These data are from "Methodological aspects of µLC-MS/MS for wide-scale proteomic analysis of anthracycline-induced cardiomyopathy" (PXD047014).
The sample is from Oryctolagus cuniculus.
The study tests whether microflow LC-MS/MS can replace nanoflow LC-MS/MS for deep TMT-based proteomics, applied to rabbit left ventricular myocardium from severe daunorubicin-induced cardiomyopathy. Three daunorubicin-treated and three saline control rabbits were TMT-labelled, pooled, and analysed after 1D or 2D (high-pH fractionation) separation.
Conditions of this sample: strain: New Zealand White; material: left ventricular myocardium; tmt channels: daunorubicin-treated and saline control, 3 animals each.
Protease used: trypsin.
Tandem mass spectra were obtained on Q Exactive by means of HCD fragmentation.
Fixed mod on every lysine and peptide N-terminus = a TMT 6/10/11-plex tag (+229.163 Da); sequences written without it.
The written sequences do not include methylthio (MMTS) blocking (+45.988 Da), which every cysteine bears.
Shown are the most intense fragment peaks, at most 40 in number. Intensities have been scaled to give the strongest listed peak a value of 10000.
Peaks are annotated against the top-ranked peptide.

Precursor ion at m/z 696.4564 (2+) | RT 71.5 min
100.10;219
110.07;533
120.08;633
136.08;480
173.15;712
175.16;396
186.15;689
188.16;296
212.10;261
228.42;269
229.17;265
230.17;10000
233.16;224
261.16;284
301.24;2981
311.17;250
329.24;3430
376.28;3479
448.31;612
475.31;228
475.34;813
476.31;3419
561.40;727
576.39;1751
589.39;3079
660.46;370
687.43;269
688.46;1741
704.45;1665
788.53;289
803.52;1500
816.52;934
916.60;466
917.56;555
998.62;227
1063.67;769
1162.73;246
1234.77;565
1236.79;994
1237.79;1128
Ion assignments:
ion	m/z
Imm-F	120.08
tag ion	230.17
internal FL-CO	233.16
internal FL	261.16
a1	301.24
b1	329.24
y1	376.28
a2	448.31
y2	475.34
b2	476.31
a3	561.40
y3	576.39
b3	589.39
a4	660.46
y4-NH3	687.43
b4	688.46
y4	704.45
a5	788.53
y5	803.52
b5	816.52
y6	916.60
b6	917.56
b7-H2O	998.62
y7	1063.67
Top candidate: VFLVQTVK
P(correct): 0.99
Modified residues: only the fixed ones | Chemical formula: C61[13C]8H116N12[15N]2O15 | Calculated monoisotopic mass: 1390.8954 Da | Error: +2.1 ppm | Explained intensity: 84% | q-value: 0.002 | Organism: Oryctolagus cuniculus